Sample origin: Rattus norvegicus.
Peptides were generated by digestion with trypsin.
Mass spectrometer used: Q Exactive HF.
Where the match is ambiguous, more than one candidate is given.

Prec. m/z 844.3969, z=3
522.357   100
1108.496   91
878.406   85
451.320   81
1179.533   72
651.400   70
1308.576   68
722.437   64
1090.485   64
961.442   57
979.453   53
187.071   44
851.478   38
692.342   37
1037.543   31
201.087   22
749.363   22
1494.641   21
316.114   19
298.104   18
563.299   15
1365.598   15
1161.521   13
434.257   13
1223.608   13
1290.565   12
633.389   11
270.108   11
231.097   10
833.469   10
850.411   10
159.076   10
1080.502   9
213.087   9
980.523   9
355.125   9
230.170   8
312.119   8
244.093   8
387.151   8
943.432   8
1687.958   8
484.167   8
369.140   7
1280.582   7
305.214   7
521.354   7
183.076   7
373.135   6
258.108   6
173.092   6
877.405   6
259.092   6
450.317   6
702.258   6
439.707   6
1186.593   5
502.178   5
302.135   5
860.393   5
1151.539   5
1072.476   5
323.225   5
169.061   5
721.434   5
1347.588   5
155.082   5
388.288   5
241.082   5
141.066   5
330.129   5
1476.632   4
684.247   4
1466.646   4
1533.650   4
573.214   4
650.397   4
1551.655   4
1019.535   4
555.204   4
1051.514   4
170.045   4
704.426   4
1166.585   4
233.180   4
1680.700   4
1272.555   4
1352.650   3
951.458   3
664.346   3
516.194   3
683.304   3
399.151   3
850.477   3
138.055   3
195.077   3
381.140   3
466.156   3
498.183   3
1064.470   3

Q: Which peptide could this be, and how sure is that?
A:
1) (+304.21)-EEEGETEAEGEGEEAEAK(+304.21), probability 0.99

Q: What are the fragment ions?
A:
* 159.076 = internal EG-CO
* 169.061 = internal EG-H2O
* 173.092 = internal EA-CO
* 183.076 = internal EA-H2O
* 187.071 = internal EG
* 201.087 = internal EA
* 213.087 = internal ET-H2O
* 231.097 = internal ET
* 241.082 = internal EE-H2O
* 244.093 = internal GEG
* 258.108 = internal AEG
* 259.092 = internal EE
* 298.104 = internal EEG-H2O
* 302.135 = internal TEA
* 305.214 = intact tag
* 312.119 = internal EAE-H2O
* 316.114 = internal EEG
* 330.129 = internal EAE
* 373.135 = internal EGEG
* 387.151 = internal EAEG
* 434.257 = b1
* 451.320 = y1
* 522.357 = y2
* 563.299 = b2
* 633.389 = y3-H2O
* 651.400 = y3
* 664.346 = a3
* 692.342 = b3
* 704.426 = y4-H2O
* 722.437 = y4
* 749.363 = b4
* 833.469 = y5-H2O
* 850.411 = a5
* 851.478 = y5
* 860.393 = b5-H2O
* 878.406 = b5
* 951.458 = a6
* 961.442 = b6-H2O
* 979.453 = b6
* 980.523 = y6
* 1019.535 = y7-H2O
* 1037.543 = y7
* 1080.502 = a7
* 1090.485 = b7-H2O
* 1108.496 = b7
* 1151.539 = a8
* 1161.521 = b8-H2O
* 1166.585 = y8
* 1179.533 = b8
* 1223.608 = y9
* 1280.582 = a9
* 1290.565 = b9-H2O
* 1308.576 = b9
* 1347.588 = b10-H2O
* 1352.650 = y10
* 1365.598 = b10
* 1466.646 = a11
* 1476.632 = b11-H2O
* 1494.641 = b11
* 1533.650 = b12-H2O
* 1551.655 = b12
* 1680.700 = b13